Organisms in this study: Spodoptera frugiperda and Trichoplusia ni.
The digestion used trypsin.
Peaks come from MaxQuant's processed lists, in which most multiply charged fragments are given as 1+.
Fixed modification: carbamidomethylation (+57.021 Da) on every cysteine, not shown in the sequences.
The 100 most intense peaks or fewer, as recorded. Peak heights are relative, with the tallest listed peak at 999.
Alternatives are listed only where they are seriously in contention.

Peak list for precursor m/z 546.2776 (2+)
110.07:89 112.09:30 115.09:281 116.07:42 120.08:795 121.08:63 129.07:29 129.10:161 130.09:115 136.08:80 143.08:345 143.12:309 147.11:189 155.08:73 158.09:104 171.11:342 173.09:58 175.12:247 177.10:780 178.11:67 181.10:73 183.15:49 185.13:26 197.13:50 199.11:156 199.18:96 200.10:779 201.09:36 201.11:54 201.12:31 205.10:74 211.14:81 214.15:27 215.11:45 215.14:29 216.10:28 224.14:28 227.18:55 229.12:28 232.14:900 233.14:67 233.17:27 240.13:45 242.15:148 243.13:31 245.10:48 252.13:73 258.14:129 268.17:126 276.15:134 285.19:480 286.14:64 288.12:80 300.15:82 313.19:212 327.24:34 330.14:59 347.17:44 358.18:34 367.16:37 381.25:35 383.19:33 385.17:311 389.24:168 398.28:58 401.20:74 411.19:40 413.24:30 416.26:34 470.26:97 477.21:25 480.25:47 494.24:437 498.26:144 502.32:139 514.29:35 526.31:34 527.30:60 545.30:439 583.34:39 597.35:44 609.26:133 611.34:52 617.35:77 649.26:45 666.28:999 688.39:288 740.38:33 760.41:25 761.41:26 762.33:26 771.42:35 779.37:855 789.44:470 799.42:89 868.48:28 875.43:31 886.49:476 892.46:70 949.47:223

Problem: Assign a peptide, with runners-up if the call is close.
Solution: AAGLLGDFDGR
ID confidence: almost certain
Could also be: none close

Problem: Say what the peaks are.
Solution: 112.09 (immonium R-17), 115.09 (a2), 120.08 (immonium F), 121.08 (immonium F iso1), 129.07 (internal AG), 143.08 (b2), 143.12 (internal GL-28), 158.09 (y1-17), 171.11 (internal GL), 175.12 (y1), 199.18 (internal LL-28), 200.10 (b3), 201.11 (b3 iso1), 215.11 (y2-17), 227.18 (internal LL), 232.14 (y2), 233.14 (y2 iso1), 242.15 (internal AGL), 285.19 (a4), 286.14 (internal LGD), 313.19 (b4), 330.14 (y3-17), 347.17 (y3), 477.21 (y4-17), 494.24 (y4), 609.26 (y5), 649.26 (y6-17), 666.28 (y6), 779.37 (y7), 949.47 (y9)

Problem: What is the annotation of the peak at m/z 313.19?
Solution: The peak at m/z 313.19 is b4: the first 4 residues (AAGL), charge 1+.

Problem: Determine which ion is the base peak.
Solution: The ion at m/z 666.28 is y6, corresponding to the last 6 residues (GDFDGR), charge 1+.

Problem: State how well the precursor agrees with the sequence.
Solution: Using the theoretical m/z of 546.2776, one obtains an error of -0.1 ppm.

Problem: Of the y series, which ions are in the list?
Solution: y1, y2, y3, y4, y5, y6, y7 and y9.